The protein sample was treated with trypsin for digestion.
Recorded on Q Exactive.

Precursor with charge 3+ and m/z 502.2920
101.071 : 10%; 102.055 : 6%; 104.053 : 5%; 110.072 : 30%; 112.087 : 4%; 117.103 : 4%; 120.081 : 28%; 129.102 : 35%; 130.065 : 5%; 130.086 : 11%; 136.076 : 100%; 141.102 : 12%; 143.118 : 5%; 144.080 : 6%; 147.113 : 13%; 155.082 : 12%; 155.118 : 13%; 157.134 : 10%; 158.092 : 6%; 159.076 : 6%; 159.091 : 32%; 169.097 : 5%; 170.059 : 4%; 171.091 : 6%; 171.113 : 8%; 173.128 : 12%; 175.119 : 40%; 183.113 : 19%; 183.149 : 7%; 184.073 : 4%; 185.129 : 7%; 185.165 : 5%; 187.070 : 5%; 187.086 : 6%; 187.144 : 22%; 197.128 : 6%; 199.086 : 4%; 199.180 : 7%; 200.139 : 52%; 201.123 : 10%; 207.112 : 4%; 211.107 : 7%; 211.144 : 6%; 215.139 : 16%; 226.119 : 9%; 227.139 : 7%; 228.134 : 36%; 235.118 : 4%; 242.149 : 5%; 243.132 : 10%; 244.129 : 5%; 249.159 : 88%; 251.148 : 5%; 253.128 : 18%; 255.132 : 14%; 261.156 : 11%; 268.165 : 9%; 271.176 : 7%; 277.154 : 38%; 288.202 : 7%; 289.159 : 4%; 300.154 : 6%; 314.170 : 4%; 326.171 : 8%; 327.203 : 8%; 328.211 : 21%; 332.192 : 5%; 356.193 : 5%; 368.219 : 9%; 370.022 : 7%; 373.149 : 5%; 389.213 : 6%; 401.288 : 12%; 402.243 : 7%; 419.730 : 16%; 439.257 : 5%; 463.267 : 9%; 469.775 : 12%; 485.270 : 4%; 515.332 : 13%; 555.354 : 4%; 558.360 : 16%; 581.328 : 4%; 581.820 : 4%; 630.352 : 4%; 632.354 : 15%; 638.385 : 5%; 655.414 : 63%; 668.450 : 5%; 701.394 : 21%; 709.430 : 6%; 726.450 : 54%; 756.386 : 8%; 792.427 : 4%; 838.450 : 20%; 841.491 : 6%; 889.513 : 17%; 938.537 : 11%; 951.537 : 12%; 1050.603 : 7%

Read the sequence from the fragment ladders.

Precursor m/z 502.2920 at 3+ works out to 1503.854 Da neutral mass.

Here is the y series, read from the C-terminus and starting from water plus a proton (19.018):
y1 175.119: +156.101 = R
y2 288.202: +113.083 = L/I
y3 401.288: +113.086 = L/I
y4 515.332: +114.044 = N
y5 630.352: +115.020 = D
y6 701.394: +71.042 = A
y7 838.450: +137.056 = H
y8 951.537: +113.087 = L/I
y9 1050.603: +99.066 = V
The whole peptide (MH+) lies 454.26 above the last y ion, matching a gap, left open

b series read N-terminus first; origin at a proton (1.007):
b2 228.134: +227.127 = a gap, perhaps A + R, or L/I + N, or Q + V
b3 327.203: +99.069 = V

Given the precursor mass, the b ion at 327.203 and the y ion at 1050.603 break bonds that are 128.06 apart: Q

Putting the steps together: <227.127>VQVLHADNLLR. This is not a full sequence. L stands for leucine or isoleucine, which have the same mass.

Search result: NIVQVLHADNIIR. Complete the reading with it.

The gap of 227.127 is NI, calculated 227.127.
Peptide mass: 1503.852 Da (calculated).

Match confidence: almost certain, 99%
Annotated peaks:
- a2, 200.139
- y1, 175.119
- b2, 228.134
- imm(H), 110.072
- y6, 701.394
- y7, 838.450
- y7²⁺, 419.730
- y4, 515.332
- y3, 401.288
- y8, 951.537
- imm(Q), 101.071
- b3, 327.203
- y9, 1050.603
- b2-NH3, 211.107
- y2-NH3, 271.176
- y2, 288.202
- y1-NH3, 158.092
- y10-NH3²⁺, 581.328
- y5, 630.352
- imm(R-NH3), 112.087